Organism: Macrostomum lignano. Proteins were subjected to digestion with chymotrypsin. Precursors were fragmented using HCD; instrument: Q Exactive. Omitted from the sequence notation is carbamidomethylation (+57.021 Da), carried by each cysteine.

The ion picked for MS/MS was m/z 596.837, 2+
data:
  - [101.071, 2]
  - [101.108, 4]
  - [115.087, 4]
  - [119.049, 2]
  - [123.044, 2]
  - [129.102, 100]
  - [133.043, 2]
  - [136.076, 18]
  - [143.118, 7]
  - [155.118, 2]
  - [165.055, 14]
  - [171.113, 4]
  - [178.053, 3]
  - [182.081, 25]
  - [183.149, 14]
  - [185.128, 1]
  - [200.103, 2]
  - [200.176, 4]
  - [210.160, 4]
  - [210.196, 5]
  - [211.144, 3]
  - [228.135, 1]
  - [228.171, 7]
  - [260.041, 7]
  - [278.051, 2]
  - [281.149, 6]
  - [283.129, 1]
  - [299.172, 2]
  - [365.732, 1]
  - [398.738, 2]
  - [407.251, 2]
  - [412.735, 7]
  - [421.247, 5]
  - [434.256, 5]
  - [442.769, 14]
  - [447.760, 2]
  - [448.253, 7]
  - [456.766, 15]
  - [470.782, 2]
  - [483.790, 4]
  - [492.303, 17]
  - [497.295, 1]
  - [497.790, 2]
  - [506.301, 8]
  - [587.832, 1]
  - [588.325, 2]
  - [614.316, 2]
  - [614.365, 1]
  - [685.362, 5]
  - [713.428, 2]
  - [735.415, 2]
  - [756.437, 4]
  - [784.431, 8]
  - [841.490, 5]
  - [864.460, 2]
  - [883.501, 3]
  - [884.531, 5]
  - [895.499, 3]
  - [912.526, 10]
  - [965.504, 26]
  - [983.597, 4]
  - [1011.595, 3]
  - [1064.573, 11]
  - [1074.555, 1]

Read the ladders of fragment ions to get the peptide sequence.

Precursor m/z 596.837 at 2+ works out to 1191.659 Da neutral mass.

Start at 19.018 (water plus a proton) and follow the y series from the C-terminus:
y1 182.081: +163.063 = Y
y2 281.149: +99.068 = V
y ion 735.415: +454.266 = a gap of unknown composition
y ion 864.460: +129.045 = E
y ion 965.504: +101.044 = T
y ion 1064.573: +99.069 = V
The whole peptide (MH+) lies 128.09 above the last y ion, matching K

The b ladder begins at 1.007 (a proton) and is read from the N-terminus:
b2 228.171: +227.164 = maybe K + V; order not shown
b ion 614.365: +386.194 = a gap of unknown composition
b ion 713.428: +99.063 = V
b ion 841.490: +128.062 = Q
b ion 912.526: +71.036 = A
b ion 1011.595: +99.069 = V
From the last b ion to the whole peptide (MH+, less water): 163.06 = Y

Given the precursor mass, the b ion at 614.365 and the y ion at 735.415 break bonds that are 156.11 apart: R

The match is the peptide KVTERVQAVY. Its calculated mass is 1191.661 Da.

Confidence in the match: confident
Peaks accounted for: imm Q 101.071, a1 101.108, imm Y 136.076, internal-AV-CO 143.118, internal-AV 171.113, y1 182.081, internal-QA 200.103, a2 200.176, b2-H2O 210.160, b2-NH3 211.144, internal-VQ 228.135, b2 228.171, y2 281.149, b5-NH3++ 299.172, b7-NH3++ 412.735, b7++ 421.247, b8-H2O++ 447.760, b8-NH3++ 448.253, b8++ 456.766, b9-H2O++ 497.295, b9-NH3++ 497.790, b9++ 506.301, parent-H2O++ 587.832, parent-NH3++ 588.325, b5 614.365, b6 713.428, y6 735.415, b7 841.490, y7 864.460, a8 884.531, b8-NH3 895.499, b8 912.526, y8 965.504, a9 983.597, b9 1011.595, y9 1064.573